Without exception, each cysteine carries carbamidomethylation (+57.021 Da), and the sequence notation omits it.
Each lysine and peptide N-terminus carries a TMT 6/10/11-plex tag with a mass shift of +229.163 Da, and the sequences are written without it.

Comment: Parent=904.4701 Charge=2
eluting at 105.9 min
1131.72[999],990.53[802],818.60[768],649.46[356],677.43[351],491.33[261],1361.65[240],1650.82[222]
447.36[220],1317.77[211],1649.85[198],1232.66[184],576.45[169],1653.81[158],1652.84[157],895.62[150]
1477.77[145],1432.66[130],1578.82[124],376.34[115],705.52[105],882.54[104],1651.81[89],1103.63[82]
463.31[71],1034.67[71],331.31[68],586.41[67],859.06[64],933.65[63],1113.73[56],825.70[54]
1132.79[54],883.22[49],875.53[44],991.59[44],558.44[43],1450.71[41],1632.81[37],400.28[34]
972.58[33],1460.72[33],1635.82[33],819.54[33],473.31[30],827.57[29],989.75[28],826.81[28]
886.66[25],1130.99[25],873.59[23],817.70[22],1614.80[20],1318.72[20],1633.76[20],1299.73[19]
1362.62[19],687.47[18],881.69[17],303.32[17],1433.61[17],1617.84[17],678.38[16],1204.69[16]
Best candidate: TCWPTDLEEAK (confidence 99%)
Modifications: only the fixed ones; Matched intensity: 78%; Backbone bonds with an ion: 10 of 10; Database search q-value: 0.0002; Observed mass: 1806.926 Da; Order not shown by the fragments: none
Fragment assignments:
303.32	a1
331.31	b1
376.34	y1
447.36	y2
463.31	a2
473.31	b2-H2O
491.33	b2
558.44	y3-H2O
576.45	y3
649.46	a3
677.43	b3
678.38	b3 isotope
687.47	y4-H2O
705.52	y4
818.60	y5
819.54	y5 isotope
875.53	b5
895.62	prec-H2O 2+
933.65	y6
972.58	b6-H2O
990.53	b6
991.59	b6 isotope
1034.67	y7
1103.63	b7
1113.73	y8-H2O
1131.72	y8
1132.79	y8 isotope
1232.66	b8
1299.73	y9-H2O
1317.77	y9
1318.72	y9 isotope
1361.65	b9
1362.62	b9 isotope
1432.66	b10
1433.61	b10 isotope
1460.72	y10-NH3
1477.77	y10

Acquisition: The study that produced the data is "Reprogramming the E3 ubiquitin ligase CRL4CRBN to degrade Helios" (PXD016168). The material is from Homo sapiens. Conditions of this sample: run type: fraction series; strain: Jurkat; material: cells; health: T-cell acute lymphoblastic leukemia cell line; time: 4 hours; tmt channels: vehicle (DMSO) x3, ALV1 1 µM, ALV2 1 µM; fraction: 9. Proteolysis was carried out with trypsin. Fragmentation: CID; instrument: Orbitrap Fusion Lumos. The fragment scans are low resolution (about ±0.5 m/z).